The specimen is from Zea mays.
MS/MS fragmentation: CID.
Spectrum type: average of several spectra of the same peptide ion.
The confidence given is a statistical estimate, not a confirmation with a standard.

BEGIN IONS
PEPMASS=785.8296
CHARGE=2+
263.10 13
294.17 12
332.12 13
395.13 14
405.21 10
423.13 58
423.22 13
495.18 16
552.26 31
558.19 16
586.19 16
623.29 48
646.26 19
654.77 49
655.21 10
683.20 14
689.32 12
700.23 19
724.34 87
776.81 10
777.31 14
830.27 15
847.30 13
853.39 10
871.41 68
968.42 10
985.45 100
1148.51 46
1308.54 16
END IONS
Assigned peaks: b2 at 263.10, y2 at 294.17, a3 at 395.13, y3-H2O at 405.21, b3 at 423.13, y3 at 423.22, y4 at 552.26, a4 at 558.19, b4 at 586.19, y5 at 623.29, y10-NH3²⁺ at 646.26, y10²⁺ at 654.77, b5-NH3 at 683.20, b5 at 700.23, y6 at 724.34, prec-H2O²⁺ at 776.81, prec-NH3²⁺ at 777.31, b6-NH3 at 830.27, b6 at 847.30, y7-H2O at 853.39, y7 at 871.41, y8-NH3 at 968.42, y8 at 985.45, y9 at 1148.51, y10 at 1308.54
Best hit: FDC[Carbamidomethyl]YNFTAEEFK
Assignment confidence: confident, 99%
Modifications: carbamidomethylation on C3
Elemental formula: C72H95N15O23S
Theoretical neutral mass: 1569.6446 Da
Intensity explained: 93%
Bond coverage: 9 of 11